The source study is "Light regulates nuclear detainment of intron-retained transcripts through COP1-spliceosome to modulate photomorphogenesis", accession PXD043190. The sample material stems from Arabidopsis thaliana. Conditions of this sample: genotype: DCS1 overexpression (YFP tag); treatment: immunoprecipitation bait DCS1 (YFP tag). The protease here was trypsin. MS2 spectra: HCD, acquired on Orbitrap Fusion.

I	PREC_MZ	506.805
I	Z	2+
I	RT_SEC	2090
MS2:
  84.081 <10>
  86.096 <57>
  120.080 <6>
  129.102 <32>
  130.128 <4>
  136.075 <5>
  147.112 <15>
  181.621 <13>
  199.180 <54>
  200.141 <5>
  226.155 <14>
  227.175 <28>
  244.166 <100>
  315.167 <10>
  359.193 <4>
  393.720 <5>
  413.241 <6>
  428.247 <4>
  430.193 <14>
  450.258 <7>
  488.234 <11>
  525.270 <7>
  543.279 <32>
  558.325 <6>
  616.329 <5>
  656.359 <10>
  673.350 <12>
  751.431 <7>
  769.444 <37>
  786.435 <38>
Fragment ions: 84.081 -> Imm-K-NH3 | 86.096 -> Imm-L/I | 129.102 -> y1-H2O | 147.112 -> y1 | 199.180 -> a2 | 200.141 -> internal AK | 226.155 -> y2-H2O | 227.175 -> b2 | 244.166 -> y2 | 315.167 -> internal DAK | 359.193 -> y3 | 393.720 -> y7^2 | 413.241 -> internal LLDA | 428.247 -> internal LDAK | 430.193 -> internal DAKD | 450.258 -> y8^2 | 558.325 -> y5 | 673.350 -> y6 | 751.431 -> b7-H2O | 769.444 -> b7 | 786.435 -> y7
Sequence: LLLDAKDPK (prob. 99%)
Molecular formula: C46H81N11O14
Theoretical neutral mass: 1011.5964 Da
Matched intensity: 83%
Bonds covered: 7 of 8
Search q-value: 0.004
Measured neutral mass: 1011.595 Da
Specificity: one end was not made by the enzyme